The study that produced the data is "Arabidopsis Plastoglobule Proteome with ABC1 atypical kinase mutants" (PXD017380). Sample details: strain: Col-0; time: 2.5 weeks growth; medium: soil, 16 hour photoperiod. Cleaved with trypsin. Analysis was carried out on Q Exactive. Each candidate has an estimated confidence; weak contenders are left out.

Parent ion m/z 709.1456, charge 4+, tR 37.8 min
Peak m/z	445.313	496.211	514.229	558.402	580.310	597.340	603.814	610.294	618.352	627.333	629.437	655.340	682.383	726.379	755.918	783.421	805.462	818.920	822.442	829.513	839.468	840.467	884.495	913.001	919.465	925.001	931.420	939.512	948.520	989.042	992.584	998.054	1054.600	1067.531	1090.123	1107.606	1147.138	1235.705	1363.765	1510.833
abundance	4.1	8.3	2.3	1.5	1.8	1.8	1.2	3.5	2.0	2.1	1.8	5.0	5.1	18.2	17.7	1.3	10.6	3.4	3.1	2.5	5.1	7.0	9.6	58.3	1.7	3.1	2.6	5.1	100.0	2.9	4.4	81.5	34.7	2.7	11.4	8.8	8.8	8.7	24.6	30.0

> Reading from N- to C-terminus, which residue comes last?
It is lysine (K).

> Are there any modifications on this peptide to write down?
No, there is none to report.

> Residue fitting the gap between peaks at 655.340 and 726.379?
The spacing comes out at 71.039. That corresponds to alanine (A), residue mass 71.037.

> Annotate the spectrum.
445.313 y4, 558.402 y5 +I, 629.437 y6 +A, 829.513 y8 +AE, 992.584 y9 +Y, 1107.606 y10 +D, 1235.705 y11 +K, 618.352 y11++, 1363.765 y13 +GA, 682.383 y13++, 1510.833 y14 +F, 755.918 y14++, 805.462 y15++ +V, 884.495 y17++ +SA, 913.001 y18++ +G, 948.520 y19++ +A, 998.054 y20++ +V, 1054.600 y21++ +L, 1090.123 y22++ +A, 1147.138 y23++ +N, 655.340 b7, 726.379 b8 +A, 839.468 b9 +L, 939.512 y19-H2O++, 989.042 y20-H2O++, 822.442 b9-NH3

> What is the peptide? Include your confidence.
VIEAGANALVAGSAVFGAKDYAEAIKGIK 0.99

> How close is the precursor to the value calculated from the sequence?
Calculated m/z 709.1419 implies an error of +5.2 ppm.

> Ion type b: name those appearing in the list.
b7, b8 and b9.

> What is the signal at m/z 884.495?
What appears at m/z 884.495 is y17++, namely the last 17 residues (SAVFGAKDYAEAIKGIK), charge 2+.